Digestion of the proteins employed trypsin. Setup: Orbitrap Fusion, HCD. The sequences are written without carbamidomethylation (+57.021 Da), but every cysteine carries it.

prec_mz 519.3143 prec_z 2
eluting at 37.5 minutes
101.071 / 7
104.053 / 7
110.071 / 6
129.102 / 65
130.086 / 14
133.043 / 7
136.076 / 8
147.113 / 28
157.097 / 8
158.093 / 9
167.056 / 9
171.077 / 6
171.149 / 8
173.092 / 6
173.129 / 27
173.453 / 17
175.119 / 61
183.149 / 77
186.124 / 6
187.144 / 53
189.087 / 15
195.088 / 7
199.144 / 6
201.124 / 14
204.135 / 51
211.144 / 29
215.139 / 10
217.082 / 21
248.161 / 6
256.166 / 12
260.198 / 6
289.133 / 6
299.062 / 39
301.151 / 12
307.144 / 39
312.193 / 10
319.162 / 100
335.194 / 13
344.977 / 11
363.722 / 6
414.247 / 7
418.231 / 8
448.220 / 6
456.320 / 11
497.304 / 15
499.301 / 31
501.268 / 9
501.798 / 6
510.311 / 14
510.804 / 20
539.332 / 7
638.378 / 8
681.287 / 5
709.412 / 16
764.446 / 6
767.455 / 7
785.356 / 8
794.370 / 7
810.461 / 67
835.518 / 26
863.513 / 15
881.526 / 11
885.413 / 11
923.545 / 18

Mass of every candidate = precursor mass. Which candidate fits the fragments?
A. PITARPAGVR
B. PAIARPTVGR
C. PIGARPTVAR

Result: A, PITARPAGVR. Matching b and y ions: 9 for A, 2 for B and 4 for C.

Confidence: 99%
Ion assignments: [(158.093, "y1-NH3"), (175.119, "y1"), (183.149, "a2"), (211.144, "b2"), (312.193, "b3"), (363.722, "y7 2+"), (414.247, "y8 2+"), (499.301, "y5"), (510.311, "precursor-H2O 2+"), (510.804, "precursor-NH3 2+"), (539.332, "b5"), (638.378, "y6-NH3"), (709.412, "y7-NH3"), (764.446, "b8"), (810.461, "y8-NH3"), (835.518, "a9"), (863.513, "b9"), (923.545, "y9-NH3")]